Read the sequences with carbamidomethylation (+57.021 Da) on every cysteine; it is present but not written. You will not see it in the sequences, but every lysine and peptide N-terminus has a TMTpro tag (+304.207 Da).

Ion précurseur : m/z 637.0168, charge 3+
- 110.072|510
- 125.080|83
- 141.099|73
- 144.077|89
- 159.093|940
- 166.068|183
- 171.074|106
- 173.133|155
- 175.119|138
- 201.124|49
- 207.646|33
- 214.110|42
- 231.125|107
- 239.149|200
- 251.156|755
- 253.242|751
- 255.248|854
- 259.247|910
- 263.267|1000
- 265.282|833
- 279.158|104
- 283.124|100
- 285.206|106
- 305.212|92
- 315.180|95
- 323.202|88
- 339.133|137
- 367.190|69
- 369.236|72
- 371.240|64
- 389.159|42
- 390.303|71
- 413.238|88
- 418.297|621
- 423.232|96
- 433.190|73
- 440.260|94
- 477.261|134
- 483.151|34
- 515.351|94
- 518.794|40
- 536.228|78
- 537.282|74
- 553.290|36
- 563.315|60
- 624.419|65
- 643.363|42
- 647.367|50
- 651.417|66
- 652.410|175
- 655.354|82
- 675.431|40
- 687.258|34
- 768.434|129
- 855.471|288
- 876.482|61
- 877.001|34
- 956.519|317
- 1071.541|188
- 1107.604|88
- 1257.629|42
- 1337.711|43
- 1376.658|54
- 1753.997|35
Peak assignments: y1 +R 175.119; y4 +PAP 440.260; y6 +TN 655.354; y7 +L 768.434; y8 +S 855.471; y9 +T 956.519; y10 +D 1071.541; y11 +W 1257.629; b1 +I 418.297; b2 +P 515.351; b3 +H 652.410; b5^2 +WD 477.261; y4-17 423.232; y5-17 537.282; y12-18 1376.658; b9-18 1337.711; a1 390.303; a3 624.419; internal-PHWD 536.228; imm(H) 110.072; imm(W) 159.093; whole tag 305.212
Leading candidate: IPHWDTSLTNPAPR
Confidence: confident
Elemental formula: C80[13C]7H134N22[15N]2O24 | Theoretical neutral mass: 1908.0178 Da | Intensity explained: 35% | Species: Cricetulus griseus | Measured neutral mass: 1908.029 Da | Order not fixed by the main ion series: T9-N10, P11-P13

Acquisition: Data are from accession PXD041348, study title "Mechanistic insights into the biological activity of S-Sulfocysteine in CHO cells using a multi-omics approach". The biological material was derived from Cricetulus griseus. The study examines how S-sulfocysteine, a cysteine derivative used in feeds, is taken up and metabolized by antibody-producing CHO-K1 GS cells during a fed-batch process. Cells fed cysteine or S-sulfocysteine were sampled over culture days for metabolomics and TMT-based proteomics. These runs are high-pH fractions of one TMT-multiplexed day-10 proteome sample. Proteolysis: trypsin. Data were collected on timsTOF Pro.